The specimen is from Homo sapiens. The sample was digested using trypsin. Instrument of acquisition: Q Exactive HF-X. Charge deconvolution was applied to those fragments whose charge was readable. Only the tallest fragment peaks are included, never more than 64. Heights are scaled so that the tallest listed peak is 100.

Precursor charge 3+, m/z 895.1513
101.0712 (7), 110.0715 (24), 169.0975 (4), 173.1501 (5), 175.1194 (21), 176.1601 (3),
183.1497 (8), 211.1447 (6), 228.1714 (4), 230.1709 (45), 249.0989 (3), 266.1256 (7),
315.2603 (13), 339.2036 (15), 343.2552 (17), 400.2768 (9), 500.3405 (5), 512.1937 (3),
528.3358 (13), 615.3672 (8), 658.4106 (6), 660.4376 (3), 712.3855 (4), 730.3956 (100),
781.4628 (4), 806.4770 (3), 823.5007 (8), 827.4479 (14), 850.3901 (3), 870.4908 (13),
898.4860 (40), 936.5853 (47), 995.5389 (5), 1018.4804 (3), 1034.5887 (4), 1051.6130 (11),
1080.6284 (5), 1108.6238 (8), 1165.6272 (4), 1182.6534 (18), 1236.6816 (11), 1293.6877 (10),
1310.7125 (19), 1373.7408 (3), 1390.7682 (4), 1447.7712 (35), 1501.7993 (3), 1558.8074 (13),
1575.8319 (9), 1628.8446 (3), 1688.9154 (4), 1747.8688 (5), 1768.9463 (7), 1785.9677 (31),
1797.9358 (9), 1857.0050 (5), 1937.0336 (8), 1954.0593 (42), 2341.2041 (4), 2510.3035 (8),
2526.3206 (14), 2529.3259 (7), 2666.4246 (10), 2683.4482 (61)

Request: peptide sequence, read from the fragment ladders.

From precursor m/z 895.1513 and charge 3+, the neutral mass comes to 2682.432 Da.

y series, read from the C-terminus, starting from water plus a proton (19.018):
y1 175.1194: +156.1016 = R
y3 660.4376: +485.3182 = tentatively K(+229.16) + Q, order unknown
y4 823.5007: +163.0631 = Y
y5 936.5853: +113.0846 = L/I
y6 1051.6130: +115.0277 = D
y7 1182.6534: +131.0404 = M
y8 1310.7125: +128.0591 = Q
y9 1447.7712: +137.0587 = H
y10 1575.8319: +128.0607 = Q
y11 1688.9154: +113.0835 = L/I
y12 1785.9677: +97.0523 = P
y13 1857.0050: +71.0373 = A
y14 1954.0593: +97.0543 = P
y? 2341.2041: +387.1448 = a gap (residues unknown)
From the end of the y ladder to the whole peptide (MH+): 342.24 = L/I with the terminal +229.16

The b series goes from the N-terminus, and its starting value is a proton (1.007):
b1 343.2552: +342.2479 = L/I with the terminal +229.16
b2 400.2768: +57.0216 = G
b3 528.3358: +128.0590 = Q
b4 615.3672: +87.0314 = S
b5 730.3956: +115.0284 = D
b6 827.4479: +97.0523 = P
b7 898.4860: +71.0381 = A
b8 995.5389: +97.0529 = P
b9 1108.6238: +113.0849 = L/I
b10 1236.6816: +128.0578 = Q
b11 1373.7408: +137.0592 = H
b12 1501.7993: +128.0585 = Q
b14 1747.8688: +246.0695 = tentatively D + M, order unknown

Result: [TMT6plex]-LGQSDPAPLQHQMDLY<gap 485.3182>R, incomplete where a mass is shown. Any L could be I.

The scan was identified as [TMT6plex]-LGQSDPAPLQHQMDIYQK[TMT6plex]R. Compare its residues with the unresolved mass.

485.3182 = QK[TMT6plex] (calculated 485.316)
Whole peptide: calculated 2682.432 Da, measured 2682.432.

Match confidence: almost certain, 99%
Matched peaks: 175.12: y1; 660.44: y3; 823.50: y4; 936.59: y5; 1051.61: y6; 1182.65: y7; 1310.71: y8; 1447.77: y9; 1575.83: y10; 1688.92: y11; 1785.97: y12; 1857.01: y13; 1954.06: y14; 2341.20: y18; 343.26: b1; 400.28: b2; 528.34: b3; 615.37: b4; 730.40: b5; 827.45: b6; 898.49: b7; 995.54: b8; 1108.62: b9; 1236.68: b10; 1373.74: b11; 1501.80: b12; 1747.87: b14; 806.48: y4-17; 1034.59: y6-17; 1165.63: y7-17; 1293.69: y8-17; 1558.81: y10-17; 1768.95: y12-17; 1937.03: y14-17; 712.39: b5-18; 315.26: a1; 500.34: a3; 870.49: a7; 1080.63: a9; 2683.45: p; 169.10: int. PA; 183.15: int. PL-28; 211.14: int. PL; 266.13: int. QH; 339.20: int. PLQ; 512.19: int. HQMD; 101.07: imm Q; 110.07: imm H; 230.17: tag ion